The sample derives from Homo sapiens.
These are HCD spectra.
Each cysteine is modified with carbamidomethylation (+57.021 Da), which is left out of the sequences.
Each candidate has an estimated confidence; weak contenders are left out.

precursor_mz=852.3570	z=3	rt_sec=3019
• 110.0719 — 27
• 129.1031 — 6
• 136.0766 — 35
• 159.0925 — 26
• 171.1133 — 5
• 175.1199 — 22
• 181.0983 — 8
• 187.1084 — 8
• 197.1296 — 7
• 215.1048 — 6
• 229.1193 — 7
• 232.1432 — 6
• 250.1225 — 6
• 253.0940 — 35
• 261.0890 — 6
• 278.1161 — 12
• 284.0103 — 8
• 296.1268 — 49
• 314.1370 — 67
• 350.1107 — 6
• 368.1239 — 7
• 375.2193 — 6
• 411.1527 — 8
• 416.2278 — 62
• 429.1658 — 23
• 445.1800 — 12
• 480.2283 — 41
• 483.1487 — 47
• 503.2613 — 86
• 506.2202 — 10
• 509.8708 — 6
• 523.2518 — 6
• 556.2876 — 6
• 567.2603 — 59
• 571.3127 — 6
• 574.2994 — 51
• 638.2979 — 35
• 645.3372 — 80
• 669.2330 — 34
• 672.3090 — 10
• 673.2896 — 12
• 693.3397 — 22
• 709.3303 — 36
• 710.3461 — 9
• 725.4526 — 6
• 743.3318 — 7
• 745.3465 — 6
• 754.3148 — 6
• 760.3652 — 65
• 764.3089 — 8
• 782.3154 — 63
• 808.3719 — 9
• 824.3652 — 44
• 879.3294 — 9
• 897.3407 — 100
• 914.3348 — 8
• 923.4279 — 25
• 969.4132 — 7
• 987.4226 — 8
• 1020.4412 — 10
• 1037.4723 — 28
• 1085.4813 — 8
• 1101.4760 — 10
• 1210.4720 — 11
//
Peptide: HDDDWIDPTDMLNYDAASGTM[Oxidation]R - 99%
Calculated mass: 2554.0377 Da; Intensity explained: 87%; Source protein: Chloride channel CLIC-like protein 1 (CLCC1, Q96S66); Organism: Homo sapiens; Order not shown by the fragments: H1-D2, P8-D10, M11-L12, G19-M21
Matched peaks: [(110.0719, "imm. H"), (136.0766, "imm. Y"), (159.0925, "imm. W"), (175.1199, "y1"), (229.1193, "int ID"), (250.1225, "int NY-CO"), (253.0940, "b2"), (278.1161, "int NY"), (296.1268, "int DPT-H2O"), (314.1370, "int DPT"), (350.1107, "b3-H2O"), (368.1239, "b3"), (416.2278, "y4-CH4SO"), (429.1658, "int DPTD"), (445.1800, "int PTDM"), (480.2283, "y4"), (483.1487, "b4"), (503.2613, "y5-CH4SO"), (567.2603, "y5"), (574.2994, "y6-CH4SO"), (638.2979, "y6"), (645.3372, "y7-CH4SO"), (669.2330, "b5"), (672.3090, "int PTDMLN"), (673.2896, "y12^2"), (709.3303, "y7"), (754.3148, "a6"), (760.3652, "y8-CH4SO"), (764.3089, "b6-H2O"), (782.3154, "b6"), (824.3652, "y8"), (879.3294, "b7-H2O"), (897.3407, "b7"), (923.4279, "y9-CH4SO"), (969.4132, "y9-H2O"), (987.4226, "y9"), (1037.4723, "y10-CH4SO"), (1085.4813, "y19-H2O^2"), (1101.4760, "y10"), (1210.4720, "b10")]